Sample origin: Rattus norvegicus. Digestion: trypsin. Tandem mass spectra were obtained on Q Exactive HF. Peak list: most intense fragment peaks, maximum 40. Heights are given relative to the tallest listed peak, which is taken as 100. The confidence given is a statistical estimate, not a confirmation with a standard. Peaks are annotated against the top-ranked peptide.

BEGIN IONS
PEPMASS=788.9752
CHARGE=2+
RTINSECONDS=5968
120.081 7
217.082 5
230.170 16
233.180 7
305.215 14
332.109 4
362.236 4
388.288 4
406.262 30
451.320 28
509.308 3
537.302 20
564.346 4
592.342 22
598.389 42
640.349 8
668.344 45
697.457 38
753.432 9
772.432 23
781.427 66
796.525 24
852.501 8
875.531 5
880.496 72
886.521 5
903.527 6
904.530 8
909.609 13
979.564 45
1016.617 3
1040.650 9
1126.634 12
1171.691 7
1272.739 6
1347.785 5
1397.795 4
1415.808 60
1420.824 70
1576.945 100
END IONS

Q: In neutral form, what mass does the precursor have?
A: That works out to 1575.936 Da: (m/z − 1.00728) × 2.

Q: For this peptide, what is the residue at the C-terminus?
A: Lysine, i.e. K.

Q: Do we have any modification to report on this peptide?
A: Yes, it is modified: a TMTpro tag on the N-terminus and a TMTpro tag on K8.

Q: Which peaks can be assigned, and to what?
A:
451.320	y1
598.389	y2
697.457	y3
796.525	y4
909.609	y5
1040.650	y6
1171.691	y7
406.262	b1
537.302	b2
668.344	b3
781.427	b4
880.496	b5
979.564	b6
1126.634	b7
509.308	a2
640.349	a3
753.432	a4
852.501	a5
1576.945	parent
120.081	imm F
305.215	cleaved tag

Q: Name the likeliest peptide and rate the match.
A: [+304.2071]-TMMLVVFK[+304.2071], confident

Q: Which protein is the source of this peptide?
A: Striatin-interacting protein 1 (Strip1, G3V8E2), residues 741 to 748; number of other genes with the same peptide: 2.